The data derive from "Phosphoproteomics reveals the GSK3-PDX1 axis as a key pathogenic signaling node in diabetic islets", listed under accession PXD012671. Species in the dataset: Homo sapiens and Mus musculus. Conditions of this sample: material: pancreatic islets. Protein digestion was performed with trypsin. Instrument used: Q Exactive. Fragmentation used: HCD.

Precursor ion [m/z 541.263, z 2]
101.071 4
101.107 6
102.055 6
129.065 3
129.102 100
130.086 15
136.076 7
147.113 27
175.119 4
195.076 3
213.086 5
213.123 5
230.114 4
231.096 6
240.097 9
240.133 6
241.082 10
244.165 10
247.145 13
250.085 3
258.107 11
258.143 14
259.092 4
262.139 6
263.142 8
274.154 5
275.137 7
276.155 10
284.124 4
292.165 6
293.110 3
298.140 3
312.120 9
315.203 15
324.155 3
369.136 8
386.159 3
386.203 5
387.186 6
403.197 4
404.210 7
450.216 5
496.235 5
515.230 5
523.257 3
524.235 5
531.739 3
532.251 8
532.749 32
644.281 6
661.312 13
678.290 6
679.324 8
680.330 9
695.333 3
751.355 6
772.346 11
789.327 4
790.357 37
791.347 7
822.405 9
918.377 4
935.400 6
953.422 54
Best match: KYEQEQEK
How sure: almost certain
Calculated monoisotopic mass: 1080.5088 Da | Matched intensity: 67% | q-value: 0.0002 | Taxon: Homo sapiens | Precursor neutral mass: 1080.511 Da | Order not shown by the fragments: none
Fragment ions:
ion	m/z
y(1)-H2O	129.102
y(7)	953.422
y(6)	790.357
prec-NH3(2+)	532.749
y(1)	147.113
y(1)-NH3	130.086
y(2)-H2O	258.143
y(5)	661.312
y(6)-H2O	772.346
EQ internal	258.107
y(2)	276.155
EQ-H2O internal	240.097
prec-H2O(2+)	532.251
Y immonium	136.076
y(3)	404.210
b(4)(2+)	275.137
b(7)	935.400
y(3)-NH3	387.186
b(2)	292.165
E immonium	102.055
a(1)	101.107
y(5)-NH3	644.281
b(2)-H2O	274.154
y(3)-H2O	386.203
b(3)-H2O	403.197
Q immonium	101.071
b(7)-NH3	918.377
EQ-CO internal	230.114